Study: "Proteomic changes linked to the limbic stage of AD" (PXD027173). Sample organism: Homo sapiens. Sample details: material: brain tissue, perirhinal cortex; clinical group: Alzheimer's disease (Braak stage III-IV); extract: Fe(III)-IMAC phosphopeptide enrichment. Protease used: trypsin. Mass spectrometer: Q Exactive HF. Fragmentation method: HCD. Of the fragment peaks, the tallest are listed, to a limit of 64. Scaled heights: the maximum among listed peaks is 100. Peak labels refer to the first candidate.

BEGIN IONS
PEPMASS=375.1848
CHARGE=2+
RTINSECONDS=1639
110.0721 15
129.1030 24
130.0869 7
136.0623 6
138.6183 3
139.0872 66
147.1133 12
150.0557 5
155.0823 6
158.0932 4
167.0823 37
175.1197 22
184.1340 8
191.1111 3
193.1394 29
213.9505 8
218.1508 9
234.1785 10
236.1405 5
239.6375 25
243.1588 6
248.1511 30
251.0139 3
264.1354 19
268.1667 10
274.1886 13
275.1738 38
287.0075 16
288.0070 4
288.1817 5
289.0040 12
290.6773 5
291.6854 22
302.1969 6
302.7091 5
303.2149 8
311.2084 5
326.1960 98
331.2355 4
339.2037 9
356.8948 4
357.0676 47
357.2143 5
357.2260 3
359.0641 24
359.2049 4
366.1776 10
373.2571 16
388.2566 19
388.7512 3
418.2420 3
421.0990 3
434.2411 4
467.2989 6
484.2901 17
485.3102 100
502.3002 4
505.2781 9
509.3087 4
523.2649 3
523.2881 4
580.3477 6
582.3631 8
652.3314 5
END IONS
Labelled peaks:
ion	m/z
y1+	147.11
y2+	218.15
y3+	331.24
y4+	388.26
y5+	485.31
y5++	243.16
y6+	582.36
y6++	291.69
y1-H2O+	129.10
y1-NH3+	130.09
b2-H3PO4+	167.08
b3-H3PO4+	264.14
b5-H3PO4+	434.24
b6-H3PO4+	505.28
parent-H3PO4++	326.20
parent-H2O++	366.18
internal PGL	268.17
internal PGLA	339.20
Best candidate: S[Phospho]PPGLAK (99%)
Mass error: +4.0 ppm; Bonds covered: 6 of 6; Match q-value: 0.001; Order not shown by the fragments: none